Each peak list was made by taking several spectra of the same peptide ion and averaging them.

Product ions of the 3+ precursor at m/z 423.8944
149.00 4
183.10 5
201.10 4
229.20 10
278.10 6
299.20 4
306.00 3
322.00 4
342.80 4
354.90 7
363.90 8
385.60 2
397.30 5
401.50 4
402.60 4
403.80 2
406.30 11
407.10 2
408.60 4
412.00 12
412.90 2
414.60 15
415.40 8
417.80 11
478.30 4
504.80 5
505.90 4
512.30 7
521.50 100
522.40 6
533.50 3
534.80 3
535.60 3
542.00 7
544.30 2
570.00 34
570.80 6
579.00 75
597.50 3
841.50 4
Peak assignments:
201.10 a2
229.20 b2
363.90 y6^2
397.30 y3
417.80 parent-H2O^3
521.50 y9^2
544.30 b5
570.00 y10-H2O^2
579.00 y10^2
597.50 y5
841.50 y7
Putative peptide: IDSIDESIIHK [firm]
PTMs: none
Chemical formula: C55H92N14O20
Intensity explained: 63%
Protein match: GTPase-binding protein rid1 (rid1, O74737)
Organism: Schizosaccharomyces pombe

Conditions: Sample organism: Schizosaccharomyces pombe. The fragments were produced by CID. The fragment scans are low resolution (about ±0.5 m/z).